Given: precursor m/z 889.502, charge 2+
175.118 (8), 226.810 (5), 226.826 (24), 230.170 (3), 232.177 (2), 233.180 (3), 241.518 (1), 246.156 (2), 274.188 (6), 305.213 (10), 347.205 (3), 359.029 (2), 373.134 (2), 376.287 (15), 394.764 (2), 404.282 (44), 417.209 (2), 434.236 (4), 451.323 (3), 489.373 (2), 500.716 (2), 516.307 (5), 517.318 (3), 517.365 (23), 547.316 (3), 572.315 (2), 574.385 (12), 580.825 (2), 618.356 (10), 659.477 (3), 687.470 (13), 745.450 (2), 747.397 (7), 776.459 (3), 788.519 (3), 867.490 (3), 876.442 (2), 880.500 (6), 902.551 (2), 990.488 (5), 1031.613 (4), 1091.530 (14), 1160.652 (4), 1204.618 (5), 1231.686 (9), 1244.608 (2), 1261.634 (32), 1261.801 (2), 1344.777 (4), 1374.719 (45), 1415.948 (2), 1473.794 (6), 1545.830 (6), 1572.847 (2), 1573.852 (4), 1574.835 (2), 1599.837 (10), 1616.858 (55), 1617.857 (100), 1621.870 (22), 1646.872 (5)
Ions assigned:
| m/z | ion |
|---|---|
| 175.118 | y1 |
| 246.156 | y2 |
| 347.205 | y3 |
| 434.236 | y4 |
| 547.316 | y5 |
| 618.356 | y6 |
| 747.397 | y7 |
| 876.442 | y8 |
| 990.488 | y9 |
| 1091.530 | y10 |
| 1204.618 | y11 |
| 1261.634 | y12 |
| 1374.719 | y13 |
| 404.282 | b1 |
| 517.365 | b2 |
| 574.385 | b3 |
| 687.470 | b4 |
| 788.519 | b5 |
| 902.551 | b6 |
| 1031.613 | b7 |
| 1160.652 | b8 |
| 1231.686 | b9 |
| 1344.777 | b10 |
| 417.209 | y4-NH3 |
| 1244.608 | y12-NH3 |
| 376.287 | a1 |
| 489.373 | a2 |
| 659.477 | a4 |
| 880.500 | parent-H2O^2 |
| 373.134 | NEE internal |
| 305.213 | whole tag |
First choice: (+304.21)-VIGITNEEAISTAR
Posterior probability: 99%
Lower-ranked matches: none found
Mods: a TMTpro tag on the N-terminus | Elemental formula: C70[13C]7H133N19[15N]2O26 | Bonds covered: 13 of 13 | Measured neutral mass: 1776.989 Da | Order not shown by the fragments: none

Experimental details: Digest: trypsin. Note that the instrument was Orbitrap Fusion Lumos.